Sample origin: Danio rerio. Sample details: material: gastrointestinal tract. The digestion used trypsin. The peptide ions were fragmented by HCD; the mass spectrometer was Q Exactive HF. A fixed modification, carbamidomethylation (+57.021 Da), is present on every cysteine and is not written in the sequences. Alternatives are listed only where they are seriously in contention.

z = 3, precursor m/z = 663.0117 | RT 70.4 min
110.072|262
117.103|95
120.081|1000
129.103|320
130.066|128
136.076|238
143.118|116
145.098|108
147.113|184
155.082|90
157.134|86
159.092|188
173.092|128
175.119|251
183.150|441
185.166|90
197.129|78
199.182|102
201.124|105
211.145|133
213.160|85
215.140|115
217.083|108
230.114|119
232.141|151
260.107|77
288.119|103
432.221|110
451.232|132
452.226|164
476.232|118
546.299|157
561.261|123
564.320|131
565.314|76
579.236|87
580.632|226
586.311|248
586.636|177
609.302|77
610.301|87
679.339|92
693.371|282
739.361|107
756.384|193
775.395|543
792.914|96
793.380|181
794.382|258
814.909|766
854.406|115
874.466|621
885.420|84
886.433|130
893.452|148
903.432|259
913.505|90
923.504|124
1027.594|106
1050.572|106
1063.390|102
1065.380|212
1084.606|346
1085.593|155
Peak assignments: y1 +R at 175.119 | y2 +G at 232.141 | y4 +AE at 432.221 | y5 +E at 561.261 | y7 +LT at 775.395 | y8 +V at 874.466 | y10 +PL at 1084.606 | b2 +TA at 173.092 | b3 +G at 230.114 | b8 at 756.384 | b9 +M(+15.99) at 903.432 | b2-H2O at 155.082 | b8-NH3 at 739.361 | b9-H2O at 885.420 | a2 at 145.098
Top hit: TAGINGELM(+15.99)PLVLTEAEGR (99%)
Modifications: oxidation on M9
Chemical formula: C84H143N23O30S
Precursor error: +2.1 ppm
Intensity explained: 27%
Cleavages seen: 10 of 18
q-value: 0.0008
Source protein: Ester hydrolase C11orf54 homolog (zgc:85789, Q6NWE0)
Protein's organism: Danio rerio
Observed mass: 1986.013 Da
Residues whose order the peaks leave open: T1-A2, I4-L8, P10-L11, L13-T14, A16-E17